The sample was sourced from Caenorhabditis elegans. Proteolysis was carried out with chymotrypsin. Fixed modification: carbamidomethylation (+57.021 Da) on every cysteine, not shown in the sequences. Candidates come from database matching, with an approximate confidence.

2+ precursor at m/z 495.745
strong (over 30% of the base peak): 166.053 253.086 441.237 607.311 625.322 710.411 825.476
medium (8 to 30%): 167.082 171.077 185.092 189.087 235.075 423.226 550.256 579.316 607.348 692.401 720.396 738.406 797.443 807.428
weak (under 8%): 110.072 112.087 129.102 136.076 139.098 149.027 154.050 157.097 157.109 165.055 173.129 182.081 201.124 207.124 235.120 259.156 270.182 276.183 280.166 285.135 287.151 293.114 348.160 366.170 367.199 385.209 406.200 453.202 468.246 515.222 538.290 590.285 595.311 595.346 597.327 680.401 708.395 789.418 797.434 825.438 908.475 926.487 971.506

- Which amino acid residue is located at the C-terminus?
  Methionine [M].

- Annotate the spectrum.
  166.053 y1 +M[Oxidation], 253.086 y2 +S, 366.170 y3 +L, 453.202 y4 +S, 550.256 y5 +P, 441.237 b3 +RFH, 538.290 b4 +P, 625.322 b5 +S, 738.406 b6 +L, 825.438 b7 +S, 189.087 y2-CH4SO, 235.075 y2-H2O, 348.160 y3-H2O, 287.151 b2-NH3, 423.226 b3-H2O, 607.311 b5-H2O, 720.396 b6-H2O, 807.428 b7-H2O, 276.183 a2, 597.327 a5, 710.411 a6, 797.443 a7, 157.097 PS-CO internal, 167.082 PS-H2O internal, 173.129 SL-CO internal, 185.092 PS internal, 201.124 SL internal, 207.124 HP-CO internal, 235.120 HP internal, 285.135 FH internal, 385.209 PSLS internal, 110.072 imm(H), 112.087 imm(R-NH3)

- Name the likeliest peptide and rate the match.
  RFHPSLSM[Oxidation]
ID confidence: very high
Also possible: none in contention

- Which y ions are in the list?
  y1, y2, y3, y4 and y5.

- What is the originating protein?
  26S rRNA (cytosine-C(5))-methyltransferase nsun-1 (nsun-1, Q9TYV5), residues 480 to 487.